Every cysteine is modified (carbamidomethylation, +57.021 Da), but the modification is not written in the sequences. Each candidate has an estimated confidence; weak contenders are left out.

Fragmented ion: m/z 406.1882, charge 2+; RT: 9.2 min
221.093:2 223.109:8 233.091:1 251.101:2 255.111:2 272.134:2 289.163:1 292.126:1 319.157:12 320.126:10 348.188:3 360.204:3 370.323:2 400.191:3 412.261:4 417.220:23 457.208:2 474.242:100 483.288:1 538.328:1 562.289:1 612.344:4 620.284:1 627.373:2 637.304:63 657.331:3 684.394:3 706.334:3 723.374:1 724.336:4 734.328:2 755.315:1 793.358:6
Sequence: SSYGGANR
Probability correct: 99%
PTMs: none | Molecular formula: C32H50N12O13 | Theoretical neutral mass: 810.3620 Da | Mass error: -0.2 ppm | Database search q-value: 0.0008
Fragment ions: internal-YG 221.093, internal-SY-CO 223.109, internal-SY-H2O 233.091, internal-SY 251.101, y2-NH3 272.134, y2 289.163, y6^2 319.157, b3-H2O 320.126, y4-NH3 400.191, y4 417.220, y5 474.242, y6-NH3 620.284, y6 637.304, y7 724.336

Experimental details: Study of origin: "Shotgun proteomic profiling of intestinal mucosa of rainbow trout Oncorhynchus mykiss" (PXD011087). The sample was prepared from Oncorhynchus mykiss. Rainbow trout were bath-exposed to Yersinia ruckeri biotype 1 (CSF007-82) or biotype 2 (A7959-11), or mock-exposed to sterile broth, and the posterior intestinal mucosa was sampled to profile proteome changes. Pools of three fish form three biological replicates per group; these runs are the information-dependent acquisition runs at 3 days post exposure. Sample conditions: material: posterior intestinal mucosa; treatment: mock exposure (sterile tryptic soya broth); time: 3 days post exposure; extract: FASP tryptic digest. Proteins were cut into peptides with trypsin. MS instrument: TripleTOF 5600.